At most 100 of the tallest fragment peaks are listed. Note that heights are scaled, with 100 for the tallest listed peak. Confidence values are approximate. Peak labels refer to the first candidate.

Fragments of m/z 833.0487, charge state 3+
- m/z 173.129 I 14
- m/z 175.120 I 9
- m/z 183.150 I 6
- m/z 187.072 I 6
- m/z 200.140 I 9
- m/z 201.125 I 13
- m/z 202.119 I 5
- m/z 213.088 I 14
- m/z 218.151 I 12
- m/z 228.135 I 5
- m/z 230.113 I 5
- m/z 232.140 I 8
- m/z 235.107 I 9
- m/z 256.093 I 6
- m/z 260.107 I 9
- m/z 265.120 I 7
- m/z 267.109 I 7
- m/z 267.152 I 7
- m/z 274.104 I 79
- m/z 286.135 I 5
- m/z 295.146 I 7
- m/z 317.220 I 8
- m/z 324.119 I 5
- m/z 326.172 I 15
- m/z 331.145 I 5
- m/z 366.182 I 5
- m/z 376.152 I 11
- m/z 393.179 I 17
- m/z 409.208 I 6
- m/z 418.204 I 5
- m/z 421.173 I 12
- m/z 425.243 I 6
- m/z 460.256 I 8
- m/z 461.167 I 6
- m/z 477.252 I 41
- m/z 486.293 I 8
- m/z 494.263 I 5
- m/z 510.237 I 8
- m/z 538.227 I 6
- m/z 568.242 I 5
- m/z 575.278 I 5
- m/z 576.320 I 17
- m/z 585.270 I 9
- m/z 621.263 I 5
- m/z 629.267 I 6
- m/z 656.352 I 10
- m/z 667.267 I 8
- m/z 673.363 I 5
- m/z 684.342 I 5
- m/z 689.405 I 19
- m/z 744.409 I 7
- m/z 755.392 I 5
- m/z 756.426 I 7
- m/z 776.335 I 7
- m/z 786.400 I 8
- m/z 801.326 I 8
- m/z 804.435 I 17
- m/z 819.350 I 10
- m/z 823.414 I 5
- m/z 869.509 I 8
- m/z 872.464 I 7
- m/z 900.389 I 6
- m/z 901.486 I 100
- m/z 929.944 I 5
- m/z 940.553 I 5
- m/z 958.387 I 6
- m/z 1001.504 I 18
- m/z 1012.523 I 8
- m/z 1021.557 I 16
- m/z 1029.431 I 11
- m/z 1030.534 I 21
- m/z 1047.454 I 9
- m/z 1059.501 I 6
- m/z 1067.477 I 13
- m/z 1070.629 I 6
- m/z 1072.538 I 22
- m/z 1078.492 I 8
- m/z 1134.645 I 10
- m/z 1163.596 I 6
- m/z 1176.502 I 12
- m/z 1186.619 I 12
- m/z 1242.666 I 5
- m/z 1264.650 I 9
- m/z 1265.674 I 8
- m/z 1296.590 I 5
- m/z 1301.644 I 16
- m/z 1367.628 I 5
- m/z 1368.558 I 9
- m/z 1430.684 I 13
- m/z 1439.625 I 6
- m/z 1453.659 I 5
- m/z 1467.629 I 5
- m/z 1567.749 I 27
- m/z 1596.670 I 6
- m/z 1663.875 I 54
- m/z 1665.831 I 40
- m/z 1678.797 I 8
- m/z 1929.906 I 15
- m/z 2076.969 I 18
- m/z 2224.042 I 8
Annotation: 200.140 y2-H2O; 201.125 y2-NH3; 213.088 int. PD; 218.151 y2; 235.107 int. AY; 256.093 b3-H2O; 260.107 int. VC[Carbamidomethyl]; 267.109 int. HE; 267.152 int. FF-CO; 274.104 b3; 295.146 int. FF; 317.220 y3; 326.172 int. VEP; 331.145 int. C[Carbamidomethyl]VA; 366.182 int. FFA; 393.179 a4; 421.173 b4; 425.243 int. PDLV; 477.252 y4; 510.237 int. FAYQ; 568.242 b5; 576.320 y5; 585.270 int. PDLVC[Carbamidomethyl]; 621.263 b6-H2O; 684.342 int. PDLVC[Carbamidomethyl]V; 689.405 y6; 804.435 y7; 901.486 y8; 929.944 y16++; 1012.523 y9-H2O; 1030.534 y9; 1186.619 y11; 1301.644 y12; 1368.558 b12; 1430.684 y13; 1439.625 a13; 1467.629 b13; 1567.749 y14; 1596.670 b14; 1678.797 y15-NH3; 1929.906 y17; 2076.969 y18; 2224.042 y19
Top candidate: TGDFFAYQHEDGVEPDLVC[Carbamidomethyl]VAK [very high, 99%]
Molecular formula: C111H161N27O37S
Calculated mass: 2496.1267 Da
Share of listed intensity explained: 55%
Neutral mass: 2496.124 Da
Order taken from the database: T1-D3, Y7-Q8, A21-K22

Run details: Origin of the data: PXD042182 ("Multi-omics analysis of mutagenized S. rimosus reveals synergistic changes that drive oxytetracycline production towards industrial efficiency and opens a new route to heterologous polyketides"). The analysed material came from Streptomyces rimosus subsp. rimosus. Recorded for this sample: material: cells. The proteins had been digested by trypsin. These spectra were measured on Q Exactive HF. Processing: isotope clusters collapsed and converted to charge 1; other peaks left as measured.